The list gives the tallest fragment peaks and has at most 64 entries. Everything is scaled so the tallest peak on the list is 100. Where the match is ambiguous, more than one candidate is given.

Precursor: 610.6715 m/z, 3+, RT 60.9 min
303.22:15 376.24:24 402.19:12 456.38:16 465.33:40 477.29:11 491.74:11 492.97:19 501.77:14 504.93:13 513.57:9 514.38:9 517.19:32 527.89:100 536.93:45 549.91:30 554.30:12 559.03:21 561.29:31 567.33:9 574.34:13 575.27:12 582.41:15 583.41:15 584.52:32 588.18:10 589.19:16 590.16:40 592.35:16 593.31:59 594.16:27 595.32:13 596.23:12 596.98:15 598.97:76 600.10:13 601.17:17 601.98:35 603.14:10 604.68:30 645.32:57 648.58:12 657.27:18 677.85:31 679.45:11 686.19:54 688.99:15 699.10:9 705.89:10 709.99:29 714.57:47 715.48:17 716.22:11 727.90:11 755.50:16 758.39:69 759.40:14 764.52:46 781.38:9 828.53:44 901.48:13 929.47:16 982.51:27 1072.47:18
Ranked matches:
- (tmt)-NLGSINTE(me)LQDVQR (strong, 90%)
PTMs: a TMT 6/10/11-plex tag on the N-terminus and methylation on E8; Molecular formula: C74[13C]4H133N22[15N]O27; Calculated mass: 1828.9846 Da; Explained intensity: 51%; Backbone bonds with an ion: 9 of 13; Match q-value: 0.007; Protein match: Vesicle-trafficking protein SEC22b (Sec22b, O08547); Location: 134-147; Precursor neutral mass: 1828.993 Da; Order taken from the database: N1-S4, Q13-R14
Marked peaks:
- b8-H2O^2, 527.89
- y6, 758.39
- b9^2, 593.31
- y5, 645.32
- b5, 714.57
- b12^2, 764.52
- b8^2, 536.93
- b6 or b13^2, 828.53
- b7^2, 465.33
- b9-H2O^2, 584.52
- y4, 517.19
- y9^2, 559.03
- b8, 1072.47
- b10^2, 657.27
- b4, 601.17
- b5 13C, 715.48
- b7, 929.47
- b7-H2O^2, 456.38
- b4-H2O, 583.41
- y2, 303.22
- y6 13C, 759.40
- y8^2, 501.77
- y7, 901.48
- y3, 402.19
- b10-H2O^2, 648.58

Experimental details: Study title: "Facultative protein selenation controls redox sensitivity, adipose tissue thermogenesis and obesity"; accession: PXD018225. Source organism: Mus musculus. Proteins were proteolysed with trypsin. Instrument: LTQ Orbitrap Velos; fragmentation: CID. MS2 resolution: low (0.5 m/z tolerance).